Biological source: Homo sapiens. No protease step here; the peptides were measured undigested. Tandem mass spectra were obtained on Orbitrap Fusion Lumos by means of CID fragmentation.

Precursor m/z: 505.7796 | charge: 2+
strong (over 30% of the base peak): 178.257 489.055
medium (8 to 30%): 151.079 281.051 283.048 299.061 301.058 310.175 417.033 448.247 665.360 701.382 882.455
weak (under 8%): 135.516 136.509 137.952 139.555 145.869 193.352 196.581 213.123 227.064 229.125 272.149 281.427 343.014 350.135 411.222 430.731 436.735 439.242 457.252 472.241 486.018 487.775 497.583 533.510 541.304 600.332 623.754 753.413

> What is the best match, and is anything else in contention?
{"KEVDKTPPP": "99%"}

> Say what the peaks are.
213.123 → y2
310.175 → y3
411.222 → y4
753.413 → y7
882.455 → y8
472.241 → b4
600.332 → b5
701.382 → b6
448.247 → b8^2
439.242 → b8-H2O^2

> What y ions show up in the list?
y2, y3, y4, y7 and y8.

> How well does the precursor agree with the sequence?
Error +0.2 ppm vs. calculated m/z 505.7795.

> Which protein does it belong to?
Ankyrin repeat and SAM domain-containing protein 1A (ANKS1A, Q92625), residues 313 to 321.

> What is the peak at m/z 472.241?
You are looking at b4 at m/z 472.241, which corresponds to the first 4 residues (KEVD), charge 1+.